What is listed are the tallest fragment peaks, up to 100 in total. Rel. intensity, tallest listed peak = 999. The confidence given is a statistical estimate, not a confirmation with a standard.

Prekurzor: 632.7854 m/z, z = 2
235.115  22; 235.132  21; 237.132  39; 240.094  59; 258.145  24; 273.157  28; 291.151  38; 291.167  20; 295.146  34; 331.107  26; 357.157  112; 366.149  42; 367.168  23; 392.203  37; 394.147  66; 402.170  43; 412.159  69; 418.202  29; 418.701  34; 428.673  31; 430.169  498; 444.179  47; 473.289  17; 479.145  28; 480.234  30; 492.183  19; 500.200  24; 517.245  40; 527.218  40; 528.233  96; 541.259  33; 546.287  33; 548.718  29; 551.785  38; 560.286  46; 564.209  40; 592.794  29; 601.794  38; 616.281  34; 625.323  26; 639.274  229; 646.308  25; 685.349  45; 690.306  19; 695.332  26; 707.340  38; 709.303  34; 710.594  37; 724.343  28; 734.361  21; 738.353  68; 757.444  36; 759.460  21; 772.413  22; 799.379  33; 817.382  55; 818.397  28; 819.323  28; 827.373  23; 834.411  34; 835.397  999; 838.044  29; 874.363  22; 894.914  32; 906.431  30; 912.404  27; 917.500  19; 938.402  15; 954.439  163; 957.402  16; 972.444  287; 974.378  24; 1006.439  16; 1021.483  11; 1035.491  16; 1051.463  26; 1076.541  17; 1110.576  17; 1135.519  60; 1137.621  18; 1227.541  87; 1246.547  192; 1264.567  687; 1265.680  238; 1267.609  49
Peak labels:
y3-H2O	273.157
y3	291.167
int(PVC[Carbamidomethyl])	357.157
a3	402.170
b3-H2O	412.159
y8++	418.202
b3	430.169
b4	527.218
y6	639.274
y7	738.353
y8-H2O	817.382
y8	835.397
y9-H2O	954.439
y9	972.444
y10	1135.519
precursor	1264.567
Likeliest peptide: EYHPVC[Carbamidomethyl]STSGK
Confidence: 0.99
Modified residues: carbamidomethylation on C6 | Precursor error: +0.7 ppm | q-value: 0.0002 | Neutral mass: 1263.556 Da | Stretches of unproven order: C6-T8, S9-K11

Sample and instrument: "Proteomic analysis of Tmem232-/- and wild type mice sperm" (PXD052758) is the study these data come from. organism=Mus musculus. Conditions of this sample: material: sperm from caudal epididymis; time: 8 weeks old; multiplexed genotypes: Tmem232 knockout and wild type. Digestion of the proteins employed trypsin. MS used: timsTOF Pro. Fragments with a clear isotope pattern were recalculated as singly charged ions.